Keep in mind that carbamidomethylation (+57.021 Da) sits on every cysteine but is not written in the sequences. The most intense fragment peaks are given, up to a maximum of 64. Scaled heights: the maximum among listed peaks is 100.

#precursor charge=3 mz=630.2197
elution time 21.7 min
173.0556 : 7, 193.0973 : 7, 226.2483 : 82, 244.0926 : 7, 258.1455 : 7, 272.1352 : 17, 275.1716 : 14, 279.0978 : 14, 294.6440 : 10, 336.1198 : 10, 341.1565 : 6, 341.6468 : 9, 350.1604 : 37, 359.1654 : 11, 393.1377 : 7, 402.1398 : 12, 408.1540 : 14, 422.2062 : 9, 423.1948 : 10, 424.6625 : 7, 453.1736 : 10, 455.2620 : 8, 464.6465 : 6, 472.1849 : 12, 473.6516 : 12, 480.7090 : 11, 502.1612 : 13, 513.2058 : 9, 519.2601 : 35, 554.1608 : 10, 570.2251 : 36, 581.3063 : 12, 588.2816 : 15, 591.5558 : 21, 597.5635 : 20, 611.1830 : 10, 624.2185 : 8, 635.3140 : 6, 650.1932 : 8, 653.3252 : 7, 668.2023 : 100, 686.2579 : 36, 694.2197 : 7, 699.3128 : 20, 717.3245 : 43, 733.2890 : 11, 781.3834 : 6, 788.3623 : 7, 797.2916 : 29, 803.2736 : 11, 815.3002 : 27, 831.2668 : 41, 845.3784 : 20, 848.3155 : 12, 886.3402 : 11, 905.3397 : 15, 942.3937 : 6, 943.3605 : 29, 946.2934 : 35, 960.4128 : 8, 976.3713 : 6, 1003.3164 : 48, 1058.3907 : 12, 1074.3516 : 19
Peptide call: RDS[Phospho]DGGYDGAES[Phospho]PM[Oxidation]QK 99%
Modified residues: phosphorylation on S3, phosphorylation on S12 and oxidation on M14
Formula: C68H107N21O36P2S
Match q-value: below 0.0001
Order not fixed by the main ion series: R1-D2, S3-D4, Q15-K16
Matched peaks: internal-DG at 173.0556 | internal-DGA at 244.0926 | y2-NH3 at 258.1455 | b2 at 272.1352 | y2 at 275.1716 | internal-YD at 279.0978 | y5-H3PO4(2+) at 294.6440 | internal-GYD at 336.1198 | b3-H3PO4 at 341.1565 | y6-H3PO4(2+) at 359.1654 | internal-DGGY at 393.1377 | y6(2+) at 408.1540 | y3 at 422.2062 | y8-H3PO4(2+) at 423.1948 | b8-H3PO4(2+) at 424.6625 | b9-H3PO4(2+) at 453.1736 | y4-CH4SO at 455.2620 | b8-H2O(2+) at 464.6465 | y8(2+) at 472.1849 | b8(2+) at 473.6516 | y9-H3PO4(2+) at 480.7090 | b9(2+) at 502.1612 | b5-H3PO4 at 513.2058 | y4 at 519.2601 | b4 at 554.1608 | b6-H3PO4 at 570.2251 | y5-H3PO4 at 588.2816 | parent-H3PO4(3+) at 597.5635 | b5 at 611.1830 | parent-H2O(3+) at 624.2185 | b6-H2O at 650.1932 | b6 at 668.2023 | y5 at 686.2579 | y6-H3PO4 at 717.3245 | b7-H3PO4 at 733.2890 | y7-H3PO4 at 788.3623 | y6-H2O at 797.2916 | a7 at 803.2736 | y6 at 815.3002 | b7 at 831.2668 | y8-H3PO4 at 845.3784 | b8-H3PO4 at 848.3155 | y7 at 886.3402 | b9-H3PO4 at 905.3397 | y8 at 943.3605 | b8 at 946.2934 | y9-H3PO4 at 960.4128 | b10-H3PO4 at 976.3713 | b9 at 1003.3164 | y9 at 1058.3907 | b10 at 1074.3516

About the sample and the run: The sample material stems from Arabidopsis thaliana. Experimental condition: strain: Col-0; genotype: wild type; material: root; treatment: abscisic acid (ABA); dose: 50 µM; time: 0 min; extract: phosphopeptide enrichment (HAMMOC). Peptides were generated by digestion with trypsin. Which instrument and fragmentation? Q Exactive and HCD.